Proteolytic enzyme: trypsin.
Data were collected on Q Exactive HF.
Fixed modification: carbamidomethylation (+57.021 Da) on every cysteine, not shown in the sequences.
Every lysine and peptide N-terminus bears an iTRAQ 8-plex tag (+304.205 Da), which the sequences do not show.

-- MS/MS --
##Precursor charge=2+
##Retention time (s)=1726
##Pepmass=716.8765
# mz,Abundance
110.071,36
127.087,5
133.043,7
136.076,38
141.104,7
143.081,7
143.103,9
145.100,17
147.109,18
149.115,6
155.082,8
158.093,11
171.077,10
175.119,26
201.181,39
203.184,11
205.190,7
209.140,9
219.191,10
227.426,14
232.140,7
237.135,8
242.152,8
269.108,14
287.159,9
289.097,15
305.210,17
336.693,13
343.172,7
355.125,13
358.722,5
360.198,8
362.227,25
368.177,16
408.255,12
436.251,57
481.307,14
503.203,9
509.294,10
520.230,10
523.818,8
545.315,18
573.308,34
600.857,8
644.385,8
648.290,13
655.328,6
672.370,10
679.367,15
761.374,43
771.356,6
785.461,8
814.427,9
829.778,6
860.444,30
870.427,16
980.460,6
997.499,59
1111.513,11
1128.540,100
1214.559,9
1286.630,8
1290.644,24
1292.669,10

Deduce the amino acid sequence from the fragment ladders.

Precursor at m/z 716.8765 and 2+, hence neutral mass 1431.738 Da.

y ions, from the C-terminus, starting at water plus a proton (19.018):
y1 175.119: +156.101 = R
y2 232.140: +57.021 = G
y3 360.198: +128.058 = Q
y4 520.230: +160.032 = C(+57.02)
y5 648.290: +128.060 = Q
y6 761.374: +113.084 = L/I
y7 860.444: +99.070 = V
y8 997.499: +137.055 = H
Taking the last y ion from MH+ leaves 435.25 = M with the terminal +304.21

b ions, from the N-terminus, starting at a proton (1.007):
b1 436.251: +435.244 = M with the terminal +304.21
b2 573.308: +137.057 = H
b3 672.370: +99.062 = V
b4 785.461: +113.091 = L/I

The peptide that matches is MHVLQCQGR, with a calculated mass of 1431.738 Da. Telling L from I takes more than these masses.

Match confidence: high, 99%
Fragment ions: imm(H) 110.07; imm(C(cam)) 133.04; y(1)-NH3 158.09; y(1) 175.12; y(2) 232.14; cleaved tag 305.21; y(3)-NH3 343.17; y(3) 360.20; a(1) 408.26; b(1) 436.25; y(4)-NH3 503.20; y(4) 520.23; a(2) 545.32; b(2) 573.31; a(3) 644.39; y(5) 648.29; b(3) 672.37; y(6) 761.37; b(4) 785.46; y(7) 860.44; y(8)-NH3 980.46; y(8) 997.50